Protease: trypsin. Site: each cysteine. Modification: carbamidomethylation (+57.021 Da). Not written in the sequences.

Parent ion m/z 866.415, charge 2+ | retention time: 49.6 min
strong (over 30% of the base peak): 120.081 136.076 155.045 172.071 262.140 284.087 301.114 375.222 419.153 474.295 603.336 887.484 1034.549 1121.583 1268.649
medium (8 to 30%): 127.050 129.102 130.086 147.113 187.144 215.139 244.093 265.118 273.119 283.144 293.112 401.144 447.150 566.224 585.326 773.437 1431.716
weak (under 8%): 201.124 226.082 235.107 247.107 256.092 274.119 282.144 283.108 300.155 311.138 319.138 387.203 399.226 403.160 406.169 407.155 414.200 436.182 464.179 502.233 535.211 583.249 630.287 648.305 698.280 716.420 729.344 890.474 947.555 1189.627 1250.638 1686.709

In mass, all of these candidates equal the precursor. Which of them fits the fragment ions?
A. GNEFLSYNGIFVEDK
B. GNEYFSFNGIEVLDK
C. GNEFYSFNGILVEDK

B.

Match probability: 99%
Interpreted peaks:
* 120.081 = imm F
* 129.102 = y1-H2O
* 130.086 = y1-NH3
* 136.076 = imm Y
* 147.113 = y1
* 155.045 = b2-NH3
* 172.071 = b2
* 226.082 = internal-NE-H2O
* 235.107 = internal-FS
* 244.093 = internal-NE
* 262.140 = y2
* 265.118 = internal-EY-CO
* 273.119 = a3
* 274.119 = a3 13C
* 282.144 = internal-GIE-H2O
* 283.108 = b3-H2O
* 283.144 = internal-YF-CO
* 284.087 = b3-NH3
* 293.112 = internal-EY
* 300.155 = internal-GIE
* 301.114 = b3
* 311.138 = internal-YF
* 319.138 = internal-FNG
* 375.222 = y3
* 399.226 = internal-GIEV
* 406.169 = internal-SFNG
* 407.155 = internal-NEY
* 414.200 = internal-NGIE
* 436.182 = a4
* 447.150 = b4-NH3
* 464.179 = b4
* 474.295 = y4
* 585.326 = y5-H2O
* 603.336 = y5
* 698.280 = b6
* 716.420 = y6
* 773.437 = y7
* 887.484 = y8
* 1034.549 = y9
* 1121.583 = y10
* 1250.638 = y11-H2O
* 1268.649 = y11
* 1431.716 = y12